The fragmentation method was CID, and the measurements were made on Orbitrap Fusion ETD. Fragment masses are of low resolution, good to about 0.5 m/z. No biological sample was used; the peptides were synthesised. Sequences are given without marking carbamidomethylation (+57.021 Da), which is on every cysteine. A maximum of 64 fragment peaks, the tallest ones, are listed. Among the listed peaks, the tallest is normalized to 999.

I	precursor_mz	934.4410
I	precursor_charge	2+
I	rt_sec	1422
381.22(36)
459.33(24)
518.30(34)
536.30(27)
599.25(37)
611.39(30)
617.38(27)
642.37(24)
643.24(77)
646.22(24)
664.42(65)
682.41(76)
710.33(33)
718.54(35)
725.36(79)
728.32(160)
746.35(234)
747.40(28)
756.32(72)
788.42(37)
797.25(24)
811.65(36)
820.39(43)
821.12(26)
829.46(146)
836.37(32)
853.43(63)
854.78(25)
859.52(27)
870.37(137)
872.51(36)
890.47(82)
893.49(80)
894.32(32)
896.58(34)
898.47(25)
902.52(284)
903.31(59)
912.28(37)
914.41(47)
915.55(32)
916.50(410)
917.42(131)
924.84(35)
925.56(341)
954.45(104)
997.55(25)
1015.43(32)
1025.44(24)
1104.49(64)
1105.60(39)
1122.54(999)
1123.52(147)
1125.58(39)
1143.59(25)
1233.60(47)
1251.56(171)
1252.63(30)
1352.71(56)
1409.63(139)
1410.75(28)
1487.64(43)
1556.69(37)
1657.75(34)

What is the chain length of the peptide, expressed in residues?
17 residues in total.

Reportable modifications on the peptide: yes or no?
Yes. On the peptide: oxidation on M4.

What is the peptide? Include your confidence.
PITM(+15.99)GTEPATQNTEFSK [near certain, 99%]

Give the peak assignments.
{"y3": 381.22, "b4": 459.33, "b6-H2O": 599.25, "y5": 611.39, "b6": 617.38, "y6": 725.36, "b7-H2O": 728.32, "b7": 746.35, "b7 M+1": 747.40, "y15^2": 829.46, "y7-NH3": 836.37, "y7": 853.43, "b9": 914.41, "b9 M+1": 915.55, "p-H2O^2": 925.56, "y8": 954.45, "b10-H2O": 997.55, "b10": 1015.43, "y9": 1025.44, "y10-H2O": 1104.49, "y10": 1122.54, "y10 M+1": 1123.52, "b11-H2O": 1125.58, "b11": 1143.59, "y11-H2O": 1233.60, "y11": 1251.56, "y11 M+1": 1252.63, "y12": 1352.71, "y13": 1409.63, "y13 M+1": 1410.75, "b14": 1487.64, "y14": 1556.69, "y15": 1657.75}

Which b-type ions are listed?
b4, b6, b7, b9, b10, b11 and b14.

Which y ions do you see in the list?
y3, y5, y6, y7, y8, y9, y10, y11, y12, y13, y14 and y15.